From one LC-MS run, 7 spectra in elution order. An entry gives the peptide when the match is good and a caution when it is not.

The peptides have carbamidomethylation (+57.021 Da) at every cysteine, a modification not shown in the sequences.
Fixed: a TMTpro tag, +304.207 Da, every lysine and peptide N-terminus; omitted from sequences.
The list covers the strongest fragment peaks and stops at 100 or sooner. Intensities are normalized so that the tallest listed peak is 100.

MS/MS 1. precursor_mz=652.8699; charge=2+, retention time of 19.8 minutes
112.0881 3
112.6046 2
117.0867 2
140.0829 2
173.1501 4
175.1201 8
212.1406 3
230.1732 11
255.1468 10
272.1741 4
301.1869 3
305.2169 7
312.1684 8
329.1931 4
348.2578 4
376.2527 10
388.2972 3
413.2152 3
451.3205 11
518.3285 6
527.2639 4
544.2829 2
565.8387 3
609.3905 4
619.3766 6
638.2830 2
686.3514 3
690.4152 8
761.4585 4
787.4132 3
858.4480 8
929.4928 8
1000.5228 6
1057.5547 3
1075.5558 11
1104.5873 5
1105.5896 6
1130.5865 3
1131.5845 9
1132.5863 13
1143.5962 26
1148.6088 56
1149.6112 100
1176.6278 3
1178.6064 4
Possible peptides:
- AAATAANTGPR (confidence 0.99)
Chemical formula: C48[13C]7H94N16[15N]2O18
Cleavages seen: 9 of 10
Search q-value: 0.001
Marked peaks:
m/z 255.1468: y2-NH3
m/z 376.2527: b1
m/z 929.4928: y10
m/z 858.4480: y9
m/z 312.1684: y3-NH3
m/z 690.4152: b5
m/z 175.1201: y1
m/z 305.2169: cleaved tag
m/z 518.3285: b3
m/z 619.3766: b4
m/z 761.4585: b6
m/z 329.1931: y3
m/z 527.2639: y5-NH3
m/z 272.1741: y2
m/z 348.2578: a1
m/z 686.3514: y7
m/z 413.2152: y4-NH3
m/z 787.4132: y8
m/z 112.0881: R-NH3 immonium
m/z 544.2829: y5

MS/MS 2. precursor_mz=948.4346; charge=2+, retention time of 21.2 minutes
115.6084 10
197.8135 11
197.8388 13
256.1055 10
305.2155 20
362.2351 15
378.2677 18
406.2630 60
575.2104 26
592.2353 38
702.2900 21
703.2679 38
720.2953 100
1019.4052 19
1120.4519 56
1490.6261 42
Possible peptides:
- TPGTDTPSDQPCCR (confidence 0.90)
Chemical formula: C69[13C]7H123N21[15N]2O29S2
Cleavages seen: 5 of 13
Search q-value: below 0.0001
Marked peaks:
m/z 720.2953: y5
m/z 406.2630: b1
m/z 1120.4519: y9
m/z 592.2353: y4
m/z 703.2679: y5-NH3
m/z 575.2104: y4-NH3
m/z 305.2155: cleaved tag
m/z 1019.4052: y8
m/z 378.2677: a1

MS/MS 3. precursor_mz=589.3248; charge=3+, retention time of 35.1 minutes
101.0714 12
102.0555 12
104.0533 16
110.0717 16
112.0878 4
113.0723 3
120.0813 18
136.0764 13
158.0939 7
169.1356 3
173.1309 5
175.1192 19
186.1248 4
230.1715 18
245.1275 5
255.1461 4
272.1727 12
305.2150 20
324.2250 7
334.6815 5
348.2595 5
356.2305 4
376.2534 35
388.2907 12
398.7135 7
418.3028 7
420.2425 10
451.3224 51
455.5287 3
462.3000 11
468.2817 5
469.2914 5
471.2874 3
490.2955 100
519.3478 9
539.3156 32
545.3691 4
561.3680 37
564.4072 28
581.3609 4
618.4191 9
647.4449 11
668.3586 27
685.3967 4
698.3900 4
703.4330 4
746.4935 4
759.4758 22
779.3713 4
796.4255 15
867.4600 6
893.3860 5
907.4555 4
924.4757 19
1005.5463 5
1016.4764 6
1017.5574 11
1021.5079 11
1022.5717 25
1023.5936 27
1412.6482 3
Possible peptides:
- AYEQAGMM[Oxidation]LK (confidence 0.70)
- AYEQAGM[Oxidation]MLK (confidence 0.30)
Marked peaks (top candidate):
m/z 451.3224: y1
m/z 376.2534: b1
m/z 539.3156: b2
m/z 564.4072: y2
m/z 668.3586: b3
m/z 305.2150: cleaved tag
m/z 924.4757: b6
m/z 104.0533: M immonium
m/z 796.4255: b4
m/z 136.0764: Y immonium
m/z 102.0555: E immonium
m/z 101.0714: Q immonium
m/z 647.4449: y3-CH4SO
m/z 324.2250: y3-CH4SO++
m/z 867.4600: b5
m/z 348.2595: a1
m/z 356.2305: y3++
m/z 907.4555: b6-NH3

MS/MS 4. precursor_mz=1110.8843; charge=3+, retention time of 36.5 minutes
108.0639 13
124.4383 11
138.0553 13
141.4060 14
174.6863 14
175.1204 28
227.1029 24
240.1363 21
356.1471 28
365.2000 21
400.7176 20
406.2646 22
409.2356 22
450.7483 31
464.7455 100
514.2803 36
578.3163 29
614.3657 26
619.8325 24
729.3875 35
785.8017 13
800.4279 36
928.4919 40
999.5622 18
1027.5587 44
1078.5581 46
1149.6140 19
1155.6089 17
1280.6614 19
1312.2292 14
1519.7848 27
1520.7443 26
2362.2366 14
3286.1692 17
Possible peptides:
- THADAQVQTEAPEEPAAMAPVSQYDTLR (confidence 0.90)
Chemical formula: C136[13C]7H225N37[15N]2O50S
Cleavages seen: 12 of 27
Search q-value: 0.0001
Marked peaks:
m/z 464.7455: b6++
m/z 1078.5581: y9
m/z 1027.5587: b7
m/z 928.4919: b6
m/z 800.4279: b5
m/z 514.2803: b7++
m/z 729.3875: b4
m/z 578.3163: b8++
m/z 356.1471: int PEE
m/z 175.1204: y1
m/z 1519.7848: y14
m/z 614.3657: b3
m/z 227.1029: int PE
m/z 619.8325: b9-H2O++
m/z 406.2646: b1
m/z 240.1363: int PAA
m/z 365.2000: b4++
m/z 400.7176: b5++
m/z 1280.6614: y11
m/z 1149.6140: y10
m/z 999.5622: a7
m/z 1155.6089: b8

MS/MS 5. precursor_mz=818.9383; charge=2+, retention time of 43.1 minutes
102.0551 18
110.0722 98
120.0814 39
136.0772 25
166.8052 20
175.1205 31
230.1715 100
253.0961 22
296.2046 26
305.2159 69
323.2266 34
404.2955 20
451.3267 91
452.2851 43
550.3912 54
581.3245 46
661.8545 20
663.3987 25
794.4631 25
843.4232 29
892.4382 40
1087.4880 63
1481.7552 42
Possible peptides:
- FEFDEDVK (confidence 0.90)
Chemical formula: C63[13C]14H115N11[15N]4O23
Cleavages seen: 5 of 7
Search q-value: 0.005
Marked peaks:
m/z 451.3267: y1
m/z 305.2159: cleaved tag
m/z 1087.4880: b6
m/z 550.3912: y2
m/z 581.3245: b2
m/z 452.2851: b1
m/z 120.0814: F immonium
m/z 843.4232: b4
m/z 794.4631: y4
m/z 102.0551: E immonium

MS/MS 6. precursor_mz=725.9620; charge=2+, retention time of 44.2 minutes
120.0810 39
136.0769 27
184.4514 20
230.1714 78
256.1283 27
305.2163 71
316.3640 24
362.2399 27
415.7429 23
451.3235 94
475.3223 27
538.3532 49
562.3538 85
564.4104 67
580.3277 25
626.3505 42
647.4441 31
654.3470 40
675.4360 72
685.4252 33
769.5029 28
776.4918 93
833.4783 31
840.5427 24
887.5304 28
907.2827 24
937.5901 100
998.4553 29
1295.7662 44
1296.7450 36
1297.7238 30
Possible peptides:
- GLSLPDIK (confidence 0.99)
Chemical formula: C54[13C]14H117N11[15N]4O18
Cleavages seen: 6 of 7
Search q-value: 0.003
Marked peaks:
m/z 451.3235: y1
m/z 776.4918: y4
m/z 562.3538: b3
m/z 675.4360: b4
m/z 305.2163: cleaved tag
m/z 564.4104: y2
m/z 647.4441: a4
m/z 887.5304: b6
m/z 475.3223: b2
m/z 362.2399: b1

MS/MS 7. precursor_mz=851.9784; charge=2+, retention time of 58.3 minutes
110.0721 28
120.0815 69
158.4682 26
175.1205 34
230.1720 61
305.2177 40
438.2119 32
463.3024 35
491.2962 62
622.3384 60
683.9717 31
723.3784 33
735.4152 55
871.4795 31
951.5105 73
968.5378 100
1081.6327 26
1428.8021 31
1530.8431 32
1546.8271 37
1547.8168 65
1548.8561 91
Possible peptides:
- WMLPPGWVSLGR (confidence 0.90)
Chemical formula: C75[13C]7H124N18[15N]2O17S
Cleavages seen: 5 of 11
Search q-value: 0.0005
Marked peaks:
m/z 968.5378: y9
m/z 951.5105: y9-NH3
m/z 491.2962: b1
m/z 622.3384: b2
m/z 735.4152: b3
m/z 305.2177: cleaved tag
m/z 463.3024: a1
m/z 175.1205: y1
m/z 871.4795: y8
m/z 1081.6327: y10

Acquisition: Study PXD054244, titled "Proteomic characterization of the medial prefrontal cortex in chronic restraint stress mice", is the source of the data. Sample source (organism): Mus musculus. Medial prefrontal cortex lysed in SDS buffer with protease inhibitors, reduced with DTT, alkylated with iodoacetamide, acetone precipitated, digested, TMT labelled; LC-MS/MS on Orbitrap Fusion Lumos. Conditions of this sample: material: medial prefrontal cortex. Protein cleavage by trypsin. These spectra were measured on Orbitrap Fusion Lumos.